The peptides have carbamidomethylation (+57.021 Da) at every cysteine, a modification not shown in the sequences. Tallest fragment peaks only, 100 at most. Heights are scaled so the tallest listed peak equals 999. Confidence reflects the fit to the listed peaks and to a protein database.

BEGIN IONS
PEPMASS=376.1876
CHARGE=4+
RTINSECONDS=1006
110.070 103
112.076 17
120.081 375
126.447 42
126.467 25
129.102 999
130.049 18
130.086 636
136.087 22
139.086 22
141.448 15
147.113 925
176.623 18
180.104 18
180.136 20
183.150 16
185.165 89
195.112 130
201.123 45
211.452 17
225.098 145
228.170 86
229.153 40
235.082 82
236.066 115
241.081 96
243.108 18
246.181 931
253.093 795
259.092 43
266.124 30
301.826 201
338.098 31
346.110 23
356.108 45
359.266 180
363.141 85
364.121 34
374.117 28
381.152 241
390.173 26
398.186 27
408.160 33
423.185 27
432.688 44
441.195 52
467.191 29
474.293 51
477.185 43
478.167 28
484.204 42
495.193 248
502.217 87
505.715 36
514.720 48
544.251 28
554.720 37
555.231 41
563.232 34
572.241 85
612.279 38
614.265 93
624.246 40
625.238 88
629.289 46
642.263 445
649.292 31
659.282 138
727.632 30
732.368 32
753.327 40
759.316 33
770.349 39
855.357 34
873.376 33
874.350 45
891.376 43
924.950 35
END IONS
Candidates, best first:
- DHQNFKEEDIVK [almost certain]
PTMs: none
Calculated monoisotopic mass: 1500.7209 Da
Matched intensity: 81%
Bonds covered: 9 of 11
Observed mass: 1500.721 Da
Identified fragments: 110.070 [immonium H]; 120.081 [immonium F]; 129.102 [y1-H2O]; 130.086 [y1-NH3]; 147.113 [y1]; 180.136 [y3++]; 225.098 [a2]; 228.170 [y2-H2O]; 229.153 [y2-NH3]; 235.082 [b2-H2O]; 241.081 [int. EE-H2O]; 243.108 [int. QN]; 246.181 [y2]; 253.093 [b2]; 259.092 [int. EE]; 266.124 [int. HQ]; 356.108 [int. EED-H2O]; 359.266 [y3]; 363.141 [b3-H2O]; 364.121 [b3-NH3]; 374.117 [int. EED]; 381.152 [b3]; 441.195 [b7-H2O++]; 474.293 [y4]; 477.185 [b4-H2O]; 478.167 [b4-NH3]; 495.193 [b4]; 502.217 [int. KEED]; 505.715 [b8-H2O++]; 514.720 [b8++]; 563.232 [b9-H2O++]; 572.241 [b9++]; 614.265 [a5]; 624.246 [b5-H2O]; 625.238 [b5-NH3]; 642.263 [b5]; 732.368 [y6]; 753.327 [b6-NH3]; 770.349 [b6]

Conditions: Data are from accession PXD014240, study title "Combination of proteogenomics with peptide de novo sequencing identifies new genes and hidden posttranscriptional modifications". Organism of origin: Sordaria macrospora. Recorded for this sample: strain: R19027 (wild type); genotype: wild type; genome: PRJNA391581; material: mycelium; time: 7 days; medium: BMM liquid medium; method: trypsin digestion, pH 8. enzyme=trypsin.